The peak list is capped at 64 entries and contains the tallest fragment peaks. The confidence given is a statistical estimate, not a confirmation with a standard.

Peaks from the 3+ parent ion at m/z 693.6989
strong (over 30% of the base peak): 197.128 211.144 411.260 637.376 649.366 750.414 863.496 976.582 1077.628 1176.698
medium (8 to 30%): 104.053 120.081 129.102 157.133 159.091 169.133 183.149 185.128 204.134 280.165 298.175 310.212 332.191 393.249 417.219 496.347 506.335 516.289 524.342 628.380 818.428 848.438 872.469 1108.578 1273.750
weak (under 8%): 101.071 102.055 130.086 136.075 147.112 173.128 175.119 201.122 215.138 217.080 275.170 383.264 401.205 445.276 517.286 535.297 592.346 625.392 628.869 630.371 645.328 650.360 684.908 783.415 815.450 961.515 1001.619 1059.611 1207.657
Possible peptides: {"ALSEIGGMLVFLPHNPLDR": "90%"}
Modifications: none; Molecular formula: C94H151N25O26S; Monoisotopic mass: 2078.0983 Da; Mass error: -11.2 ppm; Share of listed intensity explained: 9%; Precursor neutral mass: 2078.075 Da; Order not fixed by the main ion series: A1-L2, S3-E4, G6-L9, V10-F11, P13-D18
Fragment matches:
imm(E): 102.055
imm(M): 104.053
imm(F): 120.081
a2: 157.133
y1: 175.119
b2: 185.128
b4: 401.205
y14++: 783.415
y7: 848.438
y8: 961.515
y10: 1207.657

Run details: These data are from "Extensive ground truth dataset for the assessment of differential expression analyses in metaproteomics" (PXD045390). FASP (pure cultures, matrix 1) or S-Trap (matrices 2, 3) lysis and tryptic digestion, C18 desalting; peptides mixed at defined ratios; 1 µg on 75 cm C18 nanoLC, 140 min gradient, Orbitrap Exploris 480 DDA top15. Digestion of the proteins employed trypsin. How were the spectra acquired? On Orbitrap Exploris 480, using HCD.